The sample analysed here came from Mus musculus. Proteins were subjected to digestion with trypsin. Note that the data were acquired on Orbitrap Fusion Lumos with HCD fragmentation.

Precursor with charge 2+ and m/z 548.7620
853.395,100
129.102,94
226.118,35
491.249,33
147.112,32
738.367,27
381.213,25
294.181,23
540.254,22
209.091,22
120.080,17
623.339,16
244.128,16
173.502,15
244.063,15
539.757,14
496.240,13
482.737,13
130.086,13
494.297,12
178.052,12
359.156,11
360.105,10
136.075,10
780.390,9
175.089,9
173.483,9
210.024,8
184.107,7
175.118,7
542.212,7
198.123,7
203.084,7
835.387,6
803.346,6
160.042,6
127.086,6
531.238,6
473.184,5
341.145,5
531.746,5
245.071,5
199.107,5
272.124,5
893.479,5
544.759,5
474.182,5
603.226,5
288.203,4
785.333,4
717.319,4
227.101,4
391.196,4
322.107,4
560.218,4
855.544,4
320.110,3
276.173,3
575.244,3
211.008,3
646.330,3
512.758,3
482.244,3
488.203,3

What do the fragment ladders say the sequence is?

The uncharged mass of the precursor at m/z 548.7620 (2+) is 1095.509 Da.

For the y series, read from the C-terminus and start from water plus a proton (19.018):
y1 147.112: +128.094 = K
y2 294.181: +147.069 = F
y3 381.213: +87.032 = S
y4 494.297: +113.084 = L/I
y5 623.339: +129.042 = E
y6 738.367: +115.028 = D
y7 853.395: +115.028 = D
Step from the final y ion to the whole peptide (MH+): 243.12 = a gap that may be D + K, or R + S (this step gives no order)

b ions in order from the N-terminus, measured from a proton (1.007):
b2 244.128: +243.121 = a gap that may be D + K, or G + W, or R + S (this step gives no order)
b3 359.156: +115.028 = D
b4 474.182: +115.026 = D
b5 603.226: +129.044 = E
b7 803.346: +200.120 = a gap that may be L/I + S, or T + V (this step gives no order)
Last b ion to whole peptide (MH+, less water): 275.16 = a gap that may be F + K (this step gives no order)

These steps get as far as [243.121 Da]DDELSFK, leaving the gaps open. L is written for L/I.

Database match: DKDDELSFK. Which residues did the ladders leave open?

- DK: calculated 243.122, observed 243.121
The whole peptide comes to 1095.508 Da, against 1095.509 measured.

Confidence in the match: 99%
Assignments: 147.11 -> y1+, 294.18 -> y2+, 381.21 -> y3+, 494.30 -> y4+, 623.34 -> y5+, 738.37 -> y6+, 853.40 -> y7+, 491.25 -> y8++, 244.13 -> b2+, 359.16 -> b3+, 474.18 -> b4+, 603.23 -> b5+, 803.35 -> b7+, 129.10 -> y1-H2O+, 130.09 -> y1-NH3+, 835.39 -> y7-H2O+, 482.24 -> y8-H2O++, 482.74 -> y8-NH3++, 226.12 -> b2-H2O+, 227.10 -> b2-NH3+, 341.15 -> b3-H2O+, 785.33 -> b7-H2O+, 539.76 -> prec-H2O++, 540.25 -> prec-NH3++, 360.11 -> internal-DDE, 473.18 -> internal-DDEL, 120.08 -> immonium F